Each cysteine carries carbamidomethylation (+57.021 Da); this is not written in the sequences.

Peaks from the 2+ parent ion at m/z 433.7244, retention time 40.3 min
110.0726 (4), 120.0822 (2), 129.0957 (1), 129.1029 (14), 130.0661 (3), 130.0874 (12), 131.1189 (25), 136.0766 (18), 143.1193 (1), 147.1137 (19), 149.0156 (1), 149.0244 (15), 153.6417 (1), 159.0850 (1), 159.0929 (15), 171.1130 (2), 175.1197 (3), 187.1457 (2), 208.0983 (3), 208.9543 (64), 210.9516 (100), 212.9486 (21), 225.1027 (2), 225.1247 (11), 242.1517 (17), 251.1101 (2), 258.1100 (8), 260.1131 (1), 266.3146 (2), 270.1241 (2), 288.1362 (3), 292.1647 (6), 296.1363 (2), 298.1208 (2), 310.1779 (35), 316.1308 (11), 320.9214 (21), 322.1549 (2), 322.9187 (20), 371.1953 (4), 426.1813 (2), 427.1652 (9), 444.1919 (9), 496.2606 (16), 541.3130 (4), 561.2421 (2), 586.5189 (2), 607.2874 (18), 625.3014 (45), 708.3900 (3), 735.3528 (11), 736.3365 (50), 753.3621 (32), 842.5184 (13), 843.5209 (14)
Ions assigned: y1+ +K (147.1137), y2+ +Y (310.1779), y3+ +W (496.2606), y4+ +E (625.3014), y5+ +Q (753.3621), b2+ +LQ (242.1517), b3+ +E (371.1953), y1-H2O+ (129.1029), y1-NH3+ (130.0874), y4-H2O+ (607.2874), y5-H2O+ (735.3528), y5-NH3+ (736.3365), b2-NH3+ (225.1247), int. QE (258.1100), int. EW-CO (288.1362), int. EW-H2O (298.1208), int. EW (316.1308), int. QEW-H2O (426.1813), int. QEW (444.1919), imm Y (136.0766), imm W (159.0929)
Assignment: LQEWYK
Est. probability: 80%
Other possibilities: IQEWYK - 20%
Mass alone cannot separate the I and L versions.

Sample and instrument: The material is from Homo sapiens. These are HCD spectra.